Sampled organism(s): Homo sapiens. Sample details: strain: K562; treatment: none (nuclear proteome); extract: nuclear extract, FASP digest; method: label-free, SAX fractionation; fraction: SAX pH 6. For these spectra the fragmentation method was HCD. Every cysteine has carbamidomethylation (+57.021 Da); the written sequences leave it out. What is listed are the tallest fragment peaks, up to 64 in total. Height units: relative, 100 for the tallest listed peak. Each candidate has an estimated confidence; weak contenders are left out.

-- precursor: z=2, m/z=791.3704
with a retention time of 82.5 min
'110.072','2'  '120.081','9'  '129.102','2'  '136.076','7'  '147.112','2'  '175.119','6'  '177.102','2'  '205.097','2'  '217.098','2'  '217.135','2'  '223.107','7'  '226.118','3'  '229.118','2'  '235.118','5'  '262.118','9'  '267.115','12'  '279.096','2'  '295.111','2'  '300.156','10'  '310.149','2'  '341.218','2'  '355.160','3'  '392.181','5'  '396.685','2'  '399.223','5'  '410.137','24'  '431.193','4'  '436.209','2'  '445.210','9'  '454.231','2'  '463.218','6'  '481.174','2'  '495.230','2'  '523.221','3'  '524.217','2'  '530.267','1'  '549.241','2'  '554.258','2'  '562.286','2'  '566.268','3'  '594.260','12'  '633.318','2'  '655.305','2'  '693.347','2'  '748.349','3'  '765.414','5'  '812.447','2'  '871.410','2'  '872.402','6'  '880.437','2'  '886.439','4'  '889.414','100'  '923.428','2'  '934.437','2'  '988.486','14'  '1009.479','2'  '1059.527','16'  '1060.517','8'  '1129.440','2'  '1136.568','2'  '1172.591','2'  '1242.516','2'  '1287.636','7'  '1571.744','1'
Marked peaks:
y1+	175.119
y4+	554.258
y5+	655.305
y6++	396.685
y7+	889.414
y7++	445.210
y8+	988.486
y9+	1059.527
y9++	530.267
y10+	1172.591
y11+	1287.636
b2+	295.111
b3+	410.137
b4+	523.221
b5+	594.260
y7-H2O+	871.410
y7-H2O++	436.209
a2+	267.115
a4+	495.230
int(DL)	229.118
int(PH)	235.118
int(YD)	279.096
int(DLA)	300.156
int(YDL)	392.181
int(DLAV)	399.223
int(YDLA)	463.218
Imm-H	110.072
Imm-Y	136.076
Best match: MYDLAVPHTSYER
Match probability: 99%
Formula: C70H104N18O22S; Theoretical neutral mass: 1580.7293 Da; Precursor error: -1.9 ppm; Measured neutral mass: 1580.726 Da; Residues the ladder does not order: M1-Y2, S10-E12